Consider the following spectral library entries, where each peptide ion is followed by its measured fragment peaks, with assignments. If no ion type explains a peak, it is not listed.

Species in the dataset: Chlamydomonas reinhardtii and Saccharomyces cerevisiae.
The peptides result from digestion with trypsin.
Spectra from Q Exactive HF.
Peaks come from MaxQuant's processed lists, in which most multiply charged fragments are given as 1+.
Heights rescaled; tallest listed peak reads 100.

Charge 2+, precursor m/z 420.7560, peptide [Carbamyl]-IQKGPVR
70.066 (int. 17) <imm(P)>,
72.081 (int. 21) <imm(V)>,
84.045 (int. 11) <imm(Q-17)>,
84.081 (int. 25) <imm(K-17)>,
86.097 (int. 68) <imm(L/I)>,
101.071 (int. 29) <imm(Q)>,
129.102 (int. 100) <a1>,
157.097 (int. 17) <b1>,
175.119 (int. 36) <y1>,
371.240 (int. 11) <y3>,
428.262 (int. 87) <y4>,
556.356 (int. 73) <y5>,
667.390 (int. 50) <y6-17>,
684.416 (int. 26) <y6>,
840.506 (int. 18) <prec>
Conf.: fairly confident, 90%

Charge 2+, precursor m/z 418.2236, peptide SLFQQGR
86.097 (int. 100) <imm(L/I)>,
120.081 (int. 60) <imm(F)>,
158.093 (int. 17) <y1-17>,
173.129 (int. 88) <a2>,
175.119 (int. 56) <y1>,
183.113 (int. 12) <b2-18>,
201.123 (int. 19) <b2>,
360.196 (int. 12) <y3>,
488.257 (int. 16) <y4>,
635.327 (int. 33) <y5>
Conf.: fairly confident, 95%